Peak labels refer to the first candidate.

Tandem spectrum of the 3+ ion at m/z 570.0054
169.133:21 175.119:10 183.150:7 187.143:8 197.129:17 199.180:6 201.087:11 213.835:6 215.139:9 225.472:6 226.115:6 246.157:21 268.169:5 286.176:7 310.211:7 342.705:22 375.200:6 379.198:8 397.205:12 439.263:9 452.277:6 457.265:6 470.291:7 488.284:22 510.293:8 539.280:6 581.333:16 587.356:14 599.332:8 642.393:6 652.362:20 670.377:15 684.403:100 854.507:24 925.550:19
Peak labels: 175.119 (y1+) | 246.157 (y2+) | 375.200 (y3+) | 488.284 (y4+) | 587.356 (y5+) | 684.403 (y6+) | 342.705 (y6++) | 925.550 (y9+) | 201.087 (b2+) | 599.332 (b6+) | 670.377 (b7+) | 854.507 (b9+) | 397.205 (b4-H2O+) | 510.293 (b5-H2O+) | 581.333 (b6-H2O+) | 652.362 (b7-H2O+) | 286.176 (a3+) | 169.133 (int. PV-CO) | 187.143 (int. LT-CO) | 197.129 (int. PV) | 215.139 (int. LT) | 310.211 (int. LPV)
Top hit: EALTLAAIAGLPVLEAR 99%
Modified residues: none
Formula: C77H134N20O23
Mass error: +0.8 ppm
Share of listed intensity explained: 83%
Bond coverage: 11 of 16
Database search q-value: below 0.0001
Source protein: Release factor glutamine methyltransferase (prmC, Q1LIF1)
Protein positions: 40-56
Species: Cupriavidus metallidurans
Observed mass: 1706.994 Da
Stretches of unproven order: E1-A2, L3-A6, G10-L11

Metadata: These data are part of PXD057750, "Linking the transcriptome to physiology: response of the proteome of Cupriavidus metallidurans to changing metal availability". In terms of species, the sample is from Cupriavidus metallidurans CH34. Recorded for this sample: medium: Tris-buffered mineral salt medium with sodium gluconate. Proteolysis: trypsin. Precursors were fragmented using HCD; instrument: Orbitrap Exploris 480.